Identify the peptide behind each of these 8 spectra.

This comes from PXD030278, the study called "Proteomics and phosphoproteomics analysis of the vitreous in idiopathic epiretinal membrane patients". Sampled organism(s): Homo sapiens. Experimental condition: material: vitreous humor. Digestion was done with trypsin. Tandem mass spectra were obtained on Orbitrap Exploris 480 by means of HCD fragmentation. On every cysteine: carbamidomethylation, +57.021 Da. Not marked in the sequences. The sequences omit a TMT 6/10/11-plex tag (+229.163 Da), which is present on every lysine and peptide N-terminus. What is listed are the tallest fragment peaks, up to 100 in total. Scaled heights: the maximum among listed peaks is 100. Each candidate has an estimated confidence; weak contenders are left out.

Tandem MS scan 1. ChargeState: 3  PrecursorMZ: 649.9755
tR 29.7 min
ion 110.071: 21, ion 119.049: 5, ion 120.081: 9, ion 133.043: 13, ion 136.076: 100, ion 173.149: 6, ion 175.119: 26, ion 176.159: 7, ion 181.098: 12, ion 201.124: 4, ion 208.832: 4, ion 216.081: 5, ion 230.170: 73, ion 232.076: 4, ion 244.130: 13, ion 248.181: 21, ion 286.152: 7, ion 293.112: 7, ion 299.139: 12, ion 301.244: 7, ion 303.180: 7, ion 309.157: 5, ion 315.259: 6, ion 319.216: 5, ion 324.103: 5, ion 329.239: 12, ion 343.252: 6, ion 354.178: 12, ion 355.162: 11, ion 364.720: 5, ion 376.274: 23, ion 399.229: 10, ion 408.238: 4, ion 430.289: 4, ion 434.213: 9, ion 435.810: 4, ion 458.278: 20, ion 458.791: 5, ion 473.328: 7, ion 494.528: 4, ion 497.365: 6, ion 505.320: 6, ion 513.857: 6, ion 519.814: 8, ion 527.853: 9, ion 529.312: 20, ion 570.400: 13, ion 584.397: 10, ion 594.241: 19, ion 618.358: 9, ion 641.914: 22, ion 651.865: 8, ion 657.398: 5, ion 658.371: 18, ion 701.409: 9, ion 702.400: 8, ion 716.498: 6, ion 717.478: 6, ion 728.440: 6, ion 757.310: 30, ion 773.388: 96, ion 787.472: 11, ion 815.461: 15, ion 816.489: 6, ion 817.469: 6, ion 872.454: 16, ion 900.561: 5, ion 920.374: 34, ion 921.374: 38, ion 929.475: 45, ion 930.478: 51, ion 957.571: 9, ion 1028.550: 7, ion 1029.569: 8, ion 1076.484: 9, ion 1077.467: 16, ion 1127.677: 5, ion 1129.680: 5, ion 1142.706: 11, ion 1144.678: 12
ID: VEAEDVGVYYCMQR, probability 0.99
From protein: Immunoglobulin kappa variable 2-40 (IGKV2-40, A0A087WW87)
Peak annotations: 133.043 imm(C(cam)), 136.076 imm(Y), 175.119 y1, 230.170 intact tag, 286.152 y2-NH3, 301.244 a1, 303.180 y2, 324.103 YC internal, 329.239 b1, 430.289 a2, 434.213 y3, 458.278 b2, 529.312 b3, 594.241 y4, 658.371 b4, 757.310 y5, 773.388 b5, 872.454 b6, 920.374 y6, 921.374 y6 M+1, 929.475 b7, 930.478 b7 M+1, 1028.550 b8, 1076.484 y8

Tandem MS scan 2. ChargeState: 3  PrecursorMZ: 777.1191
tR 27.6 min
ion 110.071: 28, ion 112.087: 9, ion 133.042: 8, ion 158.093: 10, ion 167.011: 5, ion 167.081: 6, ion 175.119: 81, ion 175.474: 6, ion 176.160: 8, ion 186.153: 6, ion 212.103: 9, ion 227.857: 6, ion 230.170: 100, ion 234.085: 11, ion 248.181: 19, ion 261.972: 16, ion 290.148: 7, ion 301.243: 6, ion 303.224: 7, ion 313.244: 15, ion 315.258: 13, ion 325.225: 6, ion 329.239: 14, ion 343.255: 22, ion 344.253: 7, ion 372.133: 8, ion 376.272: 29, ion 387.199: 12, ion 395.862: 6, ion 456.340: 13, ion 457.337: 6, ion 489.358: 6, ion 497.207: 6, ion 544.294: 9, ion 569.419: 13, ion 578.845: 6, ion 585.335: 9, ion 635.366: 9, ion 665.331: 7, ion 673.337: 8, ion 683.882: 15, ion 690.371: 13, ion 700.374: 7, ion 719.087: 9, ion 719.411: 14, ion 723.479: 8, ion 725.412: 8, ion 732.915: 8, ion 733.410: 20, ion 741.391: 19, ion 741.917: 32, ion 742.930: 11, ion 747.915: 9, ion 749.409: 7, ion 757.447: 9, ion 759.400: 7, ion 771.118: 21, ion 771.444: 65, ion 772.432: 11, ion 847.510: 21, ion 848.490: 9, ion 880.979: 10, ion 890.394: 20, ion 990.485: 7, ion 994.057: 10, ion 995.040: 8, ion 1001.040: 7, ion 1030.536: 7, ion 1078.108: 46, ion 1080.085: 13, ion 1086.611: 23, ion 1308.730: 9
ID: LLIYDNNKRPSGIPDR, probability 0.99
From protein: Immunoglobulin lambda variable 1-51 (IGLV1-51, P01701)
Peak annotations: 112.087 imm(R-NH3), 158.093 y1-NH3, 175.119 y1, 230.170 intact tag, 290.148 y2, 315.258 a1, 343.255 b1, 387.199 y3, 456.340 b2, 569.419 b3, 732.915 y11-H2O(2+), 733.410 y11-NH3(2+), 741.391 y7, 741.917 y11(2+), 771.118 prec-H2O(3+), 771.444 prec-NH3(3+), 847.510 b5, 880.979 y13(2+), 994.057 y15(2+), 1078.108 b15(2+)

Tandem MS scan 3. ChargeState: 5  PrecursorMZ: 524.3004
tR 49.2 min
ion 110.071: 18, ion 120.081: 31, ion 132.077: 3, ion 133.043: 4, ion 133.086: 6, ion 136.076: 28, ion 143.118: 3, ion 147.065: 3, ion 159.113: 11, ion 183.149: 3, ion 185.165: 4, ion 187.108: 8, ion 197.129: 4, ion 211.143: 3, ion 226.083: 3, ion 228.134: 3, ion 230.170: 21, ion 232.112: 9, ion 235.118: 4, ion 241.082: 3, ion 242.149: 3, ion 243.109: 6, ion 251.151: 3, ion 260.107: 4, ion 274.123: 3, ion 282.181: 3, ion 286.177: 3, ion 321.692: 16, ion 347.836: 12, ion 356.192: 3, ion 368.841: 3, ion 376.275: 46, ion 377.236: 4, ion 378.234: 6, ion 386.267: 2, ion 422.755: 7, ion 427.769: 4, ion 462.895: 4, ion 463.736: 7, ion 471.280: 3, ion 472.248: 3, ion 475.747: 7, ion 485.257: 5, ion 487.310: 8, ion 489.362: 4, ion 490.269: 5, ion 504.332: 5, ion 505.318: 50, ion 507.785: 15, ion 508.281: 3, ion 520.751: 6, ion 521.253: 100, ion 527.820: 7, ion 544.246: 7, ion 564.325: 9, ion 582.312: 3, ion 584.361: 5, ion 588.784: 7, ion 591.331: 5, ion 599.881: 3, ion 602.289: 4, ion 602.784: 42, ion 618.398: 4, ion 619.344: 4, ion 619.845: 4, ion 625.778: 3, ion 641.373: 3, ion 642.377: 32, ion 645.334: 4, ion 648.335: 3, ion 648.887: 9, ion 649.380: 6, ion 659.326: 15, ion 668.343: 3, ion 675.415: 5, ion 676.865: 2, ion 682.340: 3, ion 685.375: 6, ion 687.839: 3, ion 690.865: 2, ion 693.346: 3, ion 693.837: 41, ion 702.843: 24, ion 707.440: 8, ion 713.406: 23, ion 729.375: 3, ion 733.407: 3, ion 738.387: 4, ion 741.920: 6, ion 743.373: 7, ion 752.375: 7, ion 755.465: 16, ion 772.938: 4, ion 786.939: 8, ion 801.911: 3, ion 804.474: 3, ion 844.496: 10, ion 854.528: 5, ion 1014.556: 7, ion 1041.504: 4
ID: LLNHHPLLEEFLQEGLEK, probability 0.99
From protein: Seizure protein 6 homolog (SEZ6, Q53EL9)
Peak annotations: 110.071 imm(H), 120.081 imm(F), 230.170 intact tag, 376.275 y1, 422.755 b5(2+), 471.280 b6(2+), 485.257 LLEE internal, 487.310 y2-H2O, 505.318 y2, 527.820 b7(2+), 582.312 PLLEE internal, 584.361 b8(2+), 618.398 y3, 648.887 b9(2+), 675.415 y4, 707.440 b4, 713.406 b10(2+), 786.939 b11(2+), 804.474 y5, 844.496 b5

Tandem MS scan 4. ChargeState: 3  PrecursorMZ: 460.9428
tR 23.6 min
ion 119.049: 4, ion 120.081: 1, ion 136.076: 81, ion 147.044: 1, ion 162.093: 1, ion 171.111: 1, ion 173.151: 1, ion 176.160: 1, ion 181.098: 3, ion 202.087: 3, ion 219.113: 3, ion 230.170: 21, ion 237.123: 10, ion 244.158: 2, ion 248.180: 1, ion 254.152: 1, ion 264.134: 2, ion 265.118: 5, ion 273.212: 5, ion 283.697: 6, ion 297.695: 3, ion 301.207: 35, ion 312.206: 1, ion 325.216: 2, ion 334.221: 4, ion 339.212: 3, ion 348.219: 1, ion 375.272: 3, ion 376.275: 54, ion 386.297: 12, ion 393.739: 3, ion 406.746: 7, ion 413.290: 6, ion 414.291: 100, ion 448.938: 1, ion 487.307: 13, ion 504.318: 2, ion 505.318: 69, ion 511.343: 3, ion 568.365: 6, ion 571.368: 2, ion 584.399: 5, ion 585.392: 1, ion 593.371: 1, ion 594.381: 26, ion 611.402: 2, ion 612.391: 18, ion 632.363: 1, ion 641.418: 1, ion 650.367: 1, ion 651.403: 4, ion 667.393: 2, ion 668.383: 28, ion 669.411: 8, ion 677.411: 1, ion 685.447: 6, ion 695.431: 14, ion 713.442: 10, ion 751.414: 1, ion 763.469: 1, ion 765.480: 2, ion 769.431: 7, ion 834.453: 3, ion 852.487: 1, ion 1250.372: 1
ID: ALPTTYEK, probability 0.99
From protein: Complement component C9 (C9, P02748)
Peak annotations: 136.076 imm(Y), 230.170 intact tag, 237.123 TY-CO internal, 244.158 y2-H2O(2+), 265.118 TY internal, 273.212 a1, 301.207 b1, 376.275 y1, 386.297 a2, 414.291 b2, 487.307 y2-H2O, 505.318 y2, 511.343 b3, 584.399 a4, 594.381 b4-H2O, 612.391 b4, 650.367 y3-H2O, 668.383 y3, 685.447 a5, 695.431 b5-H2O, 713.442 b5, 751.414 y4-H2O, 769.431 y4

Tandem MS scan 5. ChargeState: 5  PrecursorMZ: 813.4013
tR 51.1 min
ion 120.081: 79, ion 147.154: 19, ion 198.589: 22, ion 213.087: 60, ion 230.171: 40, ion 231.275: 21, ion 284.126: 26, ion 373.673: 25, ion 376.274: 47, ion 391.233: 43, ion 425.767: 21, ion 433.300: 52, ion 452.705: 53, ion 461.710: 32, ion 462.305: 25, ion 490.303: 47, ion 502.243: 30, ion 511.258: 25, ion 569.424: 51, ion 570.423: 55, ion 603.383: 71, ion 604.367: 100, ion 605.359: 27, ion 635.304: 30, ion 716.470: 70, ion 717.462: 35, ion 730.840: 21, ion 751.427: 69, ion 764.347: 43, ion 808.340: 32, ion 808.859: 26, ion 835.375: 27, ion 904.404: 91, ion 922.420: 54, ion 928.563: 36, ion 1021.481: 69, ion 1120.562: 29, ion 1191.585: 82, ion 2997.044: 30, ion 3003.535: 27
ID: CSGTEASVVAPPPVVLLPDVETPSEEDCM(ox)FGNGK, probability 0.90
From protein: Plasminogen (PLG, P00747)
Peak annotations: 120.081 imm(F), 213.087 PD internal, 230.171 intact tag, 376.274 y1, 391.233 PPPV internal, 433.300 y2, 490.303 PPPVV internal, 603.383 PPPVVL internal, 604.367 y4, 635.304 b4, 751.427 y5, 764.347 b5, 808.340 y12(2+), 835.375 b6, 904.404 b7-H2O, 922.420 b7, 1021.481 b8, 1120.562 b9, 1191.585 b10

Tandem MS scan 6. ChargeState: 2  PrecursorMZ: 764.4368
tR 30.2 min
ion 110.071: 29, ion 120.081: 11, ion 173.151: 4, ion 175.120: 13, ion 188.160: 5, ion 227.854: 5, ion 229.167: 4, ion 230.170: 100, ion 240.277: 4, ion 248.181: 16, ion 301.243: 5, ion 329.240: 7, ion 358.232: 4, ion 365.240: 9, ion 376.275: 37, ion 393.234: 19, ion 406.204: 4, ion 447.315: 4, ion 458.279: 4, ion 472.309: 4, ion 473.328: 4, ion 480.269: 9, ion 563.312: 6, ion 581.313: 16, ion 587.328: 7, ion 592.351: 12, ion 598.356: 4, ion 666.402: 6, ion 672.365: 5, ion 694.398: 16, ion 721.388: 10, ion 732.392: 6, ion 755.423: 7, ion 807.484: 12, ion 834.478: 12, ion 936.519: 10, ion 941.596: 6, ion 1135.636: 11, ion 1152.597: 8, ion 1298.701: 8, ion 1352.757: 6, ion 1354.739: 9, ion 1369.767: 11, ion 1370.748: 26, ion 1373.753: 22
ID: YSTLLESEK, probability 0.99
From protein: Adenosine deaminase 2 (ADA2, Q9NZK5)
Peak annotations: 230.170 intact tag, 365.240 a1, 376.275 y1, 393.234 b1, 480.269 b2, 581.313 b3, 592.351 y3, 666.402 a4, 694.398 b4, 721.388 y4, 755.423 prec-H2O(2+), 807.484 b5, 834.478 y5, 936.519 b6, 1135.636 y8, 1152.597 b8

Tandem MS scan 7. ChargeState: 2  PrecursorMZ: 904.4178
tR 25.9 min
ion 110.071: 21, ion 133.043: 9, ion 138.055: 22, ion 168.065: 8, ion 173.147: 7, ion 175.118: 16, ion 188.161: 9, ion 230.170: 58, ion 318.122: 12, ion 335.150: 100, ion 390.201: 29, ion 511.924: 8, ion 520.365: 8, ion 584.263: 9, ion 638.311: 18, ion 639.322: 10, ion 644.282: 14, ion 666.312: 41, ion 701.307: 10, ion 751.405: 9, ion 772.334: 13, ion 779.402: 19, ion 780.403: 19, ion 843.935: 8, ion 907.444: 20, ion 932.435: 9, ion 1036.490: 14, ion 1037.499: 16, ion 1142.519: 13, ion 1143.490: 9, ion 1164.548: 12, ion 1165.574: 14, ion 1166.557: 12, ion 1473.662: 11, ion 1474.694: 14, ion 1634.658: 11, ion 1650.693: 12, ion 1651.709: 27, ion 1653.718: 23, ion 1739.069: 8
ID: CFELQEAGPPDCR, probability 0.99
From protein: Autotaxin (ENPP2, Q13822)
Peak annotations: 133.043 imm(C(cam)), 175.118 y1, 230.170 intact tag, 318.122 y2-NH3, 335.150 y2, 390.201 b1, 638.311 a3, 644.282 y5, 666.312 b3, 701.307 y6, 772.334 y7, 779.402 b4, 907.444 b5, 1036.490 b6, 1037.499 b6 M+1, 1142.519 y10, 1164.548 b8, 1473.662 b11

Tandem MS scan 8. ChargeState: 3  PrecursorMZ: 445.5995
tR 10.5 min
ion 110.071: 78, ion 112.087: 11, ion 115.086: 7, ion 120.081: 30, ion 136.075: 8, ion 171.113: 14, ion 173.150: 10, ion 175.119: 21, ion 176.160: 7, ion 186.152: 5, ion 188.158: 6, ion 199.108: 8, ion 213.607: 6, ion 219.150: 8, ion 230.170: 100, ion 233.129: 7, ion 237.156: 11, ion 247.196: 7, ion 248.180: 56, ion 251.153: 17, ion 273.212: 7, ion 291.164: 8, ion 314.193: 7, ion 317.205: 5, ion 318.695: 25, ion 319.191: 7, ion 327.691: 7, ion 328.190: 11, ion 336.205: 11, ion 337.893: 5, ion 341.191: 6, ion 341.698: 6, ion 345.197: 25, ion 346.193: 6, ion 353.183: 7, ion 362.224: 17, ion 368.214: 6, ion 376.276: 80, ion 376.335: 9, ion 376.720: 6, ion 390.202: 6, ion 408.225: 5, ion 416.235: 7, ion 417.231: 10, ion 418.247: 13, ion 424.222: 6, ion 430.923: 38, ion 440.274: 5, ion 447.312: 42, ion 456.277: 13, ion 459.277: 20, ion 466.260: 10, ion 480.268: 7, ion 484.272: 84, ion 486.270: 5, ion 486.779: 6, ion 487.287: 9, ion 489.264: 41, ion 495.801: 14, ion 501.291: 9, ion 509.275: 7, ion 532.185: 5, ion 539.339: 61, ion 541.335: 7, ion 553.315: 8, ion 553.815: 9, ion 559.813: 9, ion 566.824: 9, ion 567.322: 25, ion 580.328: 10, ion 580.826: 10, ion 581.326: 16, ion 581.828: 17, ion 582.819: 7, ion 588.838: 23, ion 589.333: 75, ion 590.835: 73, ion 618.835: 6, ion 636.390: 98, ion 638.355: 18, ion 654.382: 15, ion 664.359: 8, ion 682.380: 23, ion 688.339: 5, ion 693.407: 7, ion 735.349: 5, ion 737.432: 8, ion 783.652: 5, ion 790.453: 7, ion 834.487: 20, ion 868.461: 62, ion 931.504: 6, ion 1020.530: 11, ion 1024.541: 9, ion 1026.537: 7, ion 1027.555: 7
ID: DRPTPYK, probability 0.99
From protein: Out at first protein homolog (OAF, Q86UD1)
Peak annotations: 112.087 imm(R-NH3), 136.075 imm(Y), 230.170 intact tag, 251.153 b2(2+), 291.164 b3-NH3(2+), 317.205 a1, 318.695 y3(2+), 341.191 b4-H2O(2+), 345.197 b1, 376.276 y1, 480.268 b6(2+), 484.272 b2-NH3, 487.287 y6-NH3(2+), 495.801 y6(2+), 501.291 b2, 539.339 y2, 581.326 b3-NH3, 636.390 y3, 682.380 b4-NH3, 737.432 y4, 834.487 y5